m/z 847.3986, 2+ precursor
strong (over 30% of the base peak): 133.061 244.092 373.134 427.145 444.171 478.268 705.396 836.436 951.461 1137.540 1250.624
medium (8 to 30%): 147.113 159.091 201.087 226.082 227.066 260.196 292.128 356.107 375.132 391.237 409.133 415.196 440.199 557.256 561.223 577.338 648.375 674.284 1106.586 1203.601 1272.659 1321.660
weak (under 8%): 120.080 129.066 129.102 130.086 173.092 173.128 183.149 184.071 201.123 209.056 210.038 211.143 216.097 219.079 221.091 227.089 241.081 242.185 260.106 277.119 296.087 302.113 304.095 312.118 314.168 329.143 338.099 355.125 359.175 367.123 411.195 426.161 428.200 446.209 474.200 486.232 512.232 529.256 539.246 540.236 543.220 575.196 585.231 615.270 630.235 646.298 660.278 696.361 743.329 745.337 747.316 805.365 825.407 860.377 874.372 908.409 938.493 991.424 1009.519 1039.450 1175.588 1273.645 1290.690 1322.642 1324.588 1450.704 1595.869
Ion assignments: 244.092 [b2]; 373.134 [b3]; 1137.540 [y10]; 951.461 [y9]; 444.171 [b4]; 478.268 [y4]; 836.436 [y8]; 705.396 [y7]; 1250.624 [y11]; 427.145 [b4-NH3]; 227.066 [b2-NH3]; 356.107 [b3-NH3]; 577.338 [y5]; 260.196 [y2]; 375.132 [int(DMGA)]; 1321.660 [y12]; 226.082 [b2-H2O]; 147.113 [y1]; 391.237 [y3]; 557.256 [b5]; 201.087 [int(EA)]; 159.091 [immonium W]; 648.375 [y6]; 415.196 [int(LWD)]; 355.125 [b3-H2O]; 302.113 [int(WD)]; 304.095 [int(DMG)]; 329.143 [int(QEA)]; 426.161 [b4-H2O]; 260.106 [int(MGA)]; 219.079 [int(SM)]; 1450.704 [y13]; 743.329 [b6]; 130.086 [y1-NH3]; 129.102 [y1-H2O]; 359.175 [int(MGAV)]; 129.066 [int(GA)]; 216.097 [a2]; 314.168 [int(EAL)]; 242.185 [y2-H2O]; 539.246 [b5-H2O]; 486.232 [int(ALWD)]; 173.092 [int(EA-CO)]
Candidates:
1. DQEALWDMGAVSMLK (confidence 99%)
Precursor error: -1.5 ppm
Bond coverage: 13 of 14

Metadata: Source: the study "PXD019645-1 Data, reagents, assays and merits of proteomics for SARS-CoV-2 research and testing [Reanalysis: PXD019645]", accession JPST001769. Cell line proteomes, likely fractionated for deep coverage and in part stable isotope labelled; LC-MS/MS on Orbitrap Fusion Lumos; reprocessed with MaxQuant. The digesting enzyme was trypsin. Data acquired on Orbitrap Fusion Lumos.